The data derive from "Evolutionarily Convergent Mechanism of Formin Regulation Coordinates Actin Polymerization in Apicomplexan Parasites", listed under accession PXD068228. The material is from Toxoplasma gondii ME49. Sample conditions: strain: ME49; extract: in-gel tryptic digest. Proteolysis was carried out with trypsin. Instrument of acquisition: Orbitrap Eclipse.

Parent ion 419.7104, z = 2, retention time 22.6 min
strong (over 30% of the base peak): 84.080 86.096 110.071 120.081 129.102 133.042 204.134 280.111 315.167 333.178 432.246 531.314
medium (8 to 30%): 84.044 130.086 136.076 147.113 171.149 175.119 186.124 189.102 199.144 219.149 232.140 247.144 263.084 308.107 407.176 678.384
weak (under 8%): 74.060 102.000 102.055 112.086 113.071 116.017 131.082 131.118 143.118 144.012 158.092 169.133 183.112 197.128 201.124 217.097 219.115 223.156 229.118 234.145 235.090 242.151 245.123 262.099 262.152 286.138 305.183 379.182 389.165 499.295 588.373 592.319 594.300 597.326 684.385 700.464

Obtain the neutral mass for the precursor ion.
Subtract 1.00728 from the m/z and multiply the result by 2: 837.406 Da.

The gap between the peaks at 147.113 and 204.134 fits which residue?
With a residue mass of 57.021, glycine (G) matches the gap of 57.021.

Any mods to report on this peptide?
Yes, specifically carbamidomethylation on C1.

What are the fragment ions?
y1 +K	147.113
y2 +G	204.134
y3 +E	333.178
y4 +V	432.246
y5 +V	531.314
y6 +F	678.384
b2 +C[Carbamidomethyl]F	308.107
b3 +V	407.176
y1-H2O	129.102
y1-NH3	130.086
y2-H2O	186.124
y3-H2O	315.167
b3-H2O	389.165
a1	133.042
a2	280.111
a3	379.182
int. VV-CO	171.149
int. VV	199.144
int. VE-CO	201.124
int. FV-CO	219.149
int. VE	229.118
int. FV	247.144
int. VEG	286.138
imm. E-H2O	84.044
imm. K-NH3	84.080
imm. E	102.055
imm. F	120.081

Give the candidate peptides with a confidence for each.
C[Carbamidomethyl]FVVEGK (very strong, 99%)